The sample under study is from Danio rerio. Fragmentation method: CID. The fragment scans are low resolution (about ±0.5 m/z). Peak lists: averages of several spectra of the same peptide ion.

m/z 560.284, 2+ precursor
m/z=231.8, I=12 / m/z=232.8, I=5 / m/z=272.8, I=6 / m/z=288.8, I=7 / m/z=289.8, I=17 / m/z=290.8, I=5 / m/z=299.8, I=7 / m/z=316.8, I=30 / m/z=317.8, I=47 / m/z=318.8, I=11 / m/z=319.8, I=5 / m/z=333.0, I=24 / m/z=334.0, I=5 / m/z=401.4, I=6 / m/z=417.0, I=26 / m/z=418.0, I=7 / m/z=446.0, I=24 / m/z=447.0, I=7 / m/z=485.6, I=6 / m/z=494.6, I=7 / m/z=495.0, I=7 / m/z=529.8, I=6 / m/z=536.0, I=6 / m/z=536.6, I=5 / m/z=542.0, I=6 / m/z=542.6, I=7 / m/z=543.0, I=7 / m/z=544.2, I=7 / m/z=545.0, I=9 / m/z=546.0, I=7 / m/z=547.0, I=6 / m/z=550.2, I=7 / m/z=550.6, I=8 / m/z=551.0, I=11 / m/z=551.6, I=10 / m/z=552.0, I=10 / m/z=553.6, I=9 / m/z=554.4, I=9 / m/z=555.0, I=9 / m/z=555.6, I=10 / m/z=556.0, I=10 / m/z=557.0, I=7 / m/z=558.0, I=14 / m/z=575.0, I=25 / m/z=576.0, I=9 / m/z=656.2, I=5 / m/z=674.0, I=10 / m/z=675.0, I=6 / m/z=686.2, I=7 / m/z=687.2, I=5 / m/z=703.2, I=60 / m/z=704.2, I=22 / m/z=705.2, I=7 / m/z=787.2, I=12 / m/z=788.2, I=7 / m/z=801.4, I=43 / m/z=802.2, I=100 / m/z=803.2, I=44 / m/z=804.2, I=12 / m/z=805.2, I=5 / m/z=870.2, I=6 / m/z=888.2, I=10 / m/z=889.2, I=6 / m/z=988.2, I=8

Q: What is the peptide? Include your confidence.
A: MWVQEITGR - almost certain, 99%

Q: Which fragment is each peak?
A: 231.8 is y2 | 289.8 is a2 | 299.8 is b2-H2O | 317.8 is b2 | 333.0 is y3 | 417.0 is b3 | 418.0 is b3 isotope | 446.0 is y4 | 447.0 is y4 isotope | 494.6 is y8++ | 545.0 is b4 | 551.0 is prec-H2O++ | 558.0 is y5-NH3 | 575.0 is y5 | 576.0 is y5 isotope | 674.0 is b5 | 686.2 is y6-NH3 | 703.2 is y6 | 704.2 is y6 isotope | 787.2 is b6 | 788.2 is b6 isotope | 802.2 is y7 | 803.2 is y7 isotope | 870.2 is b7-H2O | 888.2 is b7 | 889.2 is b7 isotope | 988.2 is y8